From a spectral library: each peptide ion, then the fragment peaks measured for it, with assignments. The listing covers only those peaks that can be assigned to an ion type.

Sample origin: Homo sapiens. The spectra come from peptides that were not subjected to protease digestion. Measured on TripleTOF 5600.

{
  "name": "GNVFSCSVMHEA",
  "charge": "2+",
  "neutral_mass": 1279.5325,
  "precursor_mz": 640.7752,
  "m_z": [110.072,172.074,243.144,271.141,356.153,487.208,673.303,863.336,1010.395],
  "y": [660,999,926,675,869,640,604,736,973],
  "assignment": ["immonium H","b2+","a3+","b3+","y3+","y4+","y6+","y8+","y9+"]
}
ID confidence: 0.99

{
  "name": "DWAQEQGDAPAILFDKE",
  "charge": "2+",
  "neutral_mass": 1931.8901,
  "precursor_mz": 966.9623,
  "m_z": [274.118,276.158,302.115,373.186,391.179,457.204,483.189,501.217,520.251,538.257,630.272,651.331,764.418,930.386,932.514,1003.568,1157.598,1175.585,1432.712],
  "y": [462,329,999,619,312,263,288,243,231,426,343,644,293,266,662,406,237,285,766],
  "assignment": ["a2+","y2+","b2+","y3-H2O+","y3+","int AQEQ","b4-H2O+","b4+","y4-H2O+","y4+","b5+","y5+","y6+","b8+","y8+","y9+","y11-H2O+","y11+","y13+"]
}
ID confidence: 0.99

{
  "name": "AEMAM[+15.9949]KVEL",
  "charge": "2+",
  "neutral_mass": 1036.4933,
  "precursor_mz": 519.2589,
  "m_z": [201.094,243.131,345.186,419.215,642.377,706.379,777.357,837.434,906.417],
  "y": [840,345,357,230,453,985,318,985,999],
  "assignment": ["b2+","y2-H2O+","y6-NH3++","y7++","y6-CH4SO+","y6+","b7+","y7+","b8+"]
}
ID confidence: 0.95

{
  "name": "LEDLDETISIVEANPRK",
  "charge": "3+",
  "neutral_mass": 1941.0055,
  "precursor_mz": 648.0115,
  "m_z": [215.141,358.155,714.392,813.461,850.458,926.537,995.557,1013.583,1126.665,1227.742,1356.789,1471.794,1699.870],
  "y": [626,246,424,399,999,307,244,839,495,450,231,359,984],
  "assignment": ["a2+","b3+","y6+","y7+","y15++","y8+","y9-H2O+","y9+","y10+","y11+","y12+","y13+","y15+"]
}
ID confidence: 0.99